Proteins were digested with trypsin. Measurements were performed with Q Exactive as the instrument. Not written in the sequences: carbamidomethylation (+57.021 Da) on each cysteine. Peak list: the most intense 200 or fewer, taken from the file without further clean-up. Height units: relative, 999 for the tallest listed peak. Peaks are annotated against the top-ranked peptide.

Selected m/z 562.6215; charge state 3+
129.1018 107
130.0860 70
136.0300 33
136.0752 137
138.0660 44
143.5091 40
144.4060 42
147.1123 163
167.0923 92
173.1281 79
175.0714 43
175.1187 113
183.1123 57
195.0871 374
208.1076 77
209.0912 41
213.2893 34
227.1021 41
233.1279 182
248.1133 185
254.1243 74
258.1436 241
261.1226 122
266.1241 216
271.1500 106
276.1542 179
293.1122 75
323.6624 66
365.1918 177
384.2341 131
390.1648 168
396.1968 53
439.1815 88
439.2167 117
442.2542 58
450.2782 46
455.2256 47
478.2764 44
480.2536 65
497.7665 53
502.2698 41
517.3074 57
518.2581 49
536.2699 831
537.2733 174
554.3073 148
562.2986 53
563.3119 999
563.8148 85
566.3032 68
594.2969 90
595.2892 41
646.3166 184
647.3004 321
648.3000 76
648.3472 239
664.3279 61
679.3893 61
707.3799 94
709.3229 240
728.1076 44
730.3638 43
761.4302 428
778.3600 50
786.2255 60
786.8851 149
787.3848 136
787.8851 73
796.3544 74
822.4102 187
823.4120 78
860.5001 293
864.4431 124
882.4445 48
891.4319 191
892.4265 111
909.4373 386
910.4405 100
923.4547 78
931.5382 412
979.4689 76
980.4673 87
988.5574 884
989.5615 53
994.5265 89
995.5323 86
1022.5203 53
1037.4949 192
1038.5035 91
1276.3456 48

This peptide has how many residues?
14 amino acid residues.

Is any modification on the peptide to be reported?
Modifications to report: none.

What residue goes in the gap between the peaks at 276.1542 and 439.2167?
The spacing of 163.0625 matches tyrosine (Y), whose residue mass is 163.0633.

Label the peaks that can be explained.
147.1123 is y1 +K | 276.1542 is y2 +E | 439.2167 is y3 +Y | 536.2699 is y4 +P | 664.3279 is y5 +Q | 864.4431 is y7 +SI | 979.4689 is y8 +D | 786.8851 is y13++ | 384.2341 is b3 +INR | 707.3799 is b6 +PPE | 822.4102 is b7 +D | 909.4373 is b8 +S | 455.2256 is b8++ | 1022.5203 is b9 +I | 129.1018 is y1-H2O | 130.0860 is y1-NH3 | 258.1436 is y2-H2O | 518.2581 is y4-H2O | 646.3166 is y5-H2O | 647.3004 is y5-NH3 | 323.6624 is y5-H2O++ | 891.4319 is b8-H2O | 679.3893 is a6 | 994.5265 is a9 | 390.1648 is int(PYE) | 439.1815 is int(PPED) | 480.2536 is int(RPPE) | 136.0752 is imm(Y) | 537.2733 is y4 13C | 648.3000 is y5-NH3 13C | 787.3848 is y13++ 13C | 787.8851 is y13++ 13C2 | 823.4120 is b7 13C | 910.4405 is b8 13C | 980.4673 is y8 13C | 995.5323 is a9 13C

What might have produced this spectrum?
INRPPEDSIQPYEK
Est. probability: 0.99
Other contenders: none
Probable co-eluting peptide: HGAVIMTGIAR/2 at m/z 563.31, with 175.1187 is y1 | 195.0871 is b2 | 266.1241 is b3 | 365.1918 is b4 | 478.2764 is b5 | 517.3074 is y5 | 648.3472 is y6 | 761.4302 is y7 | 860.5001 is y8 | 931.5382 is y9 | 988.5574 is y10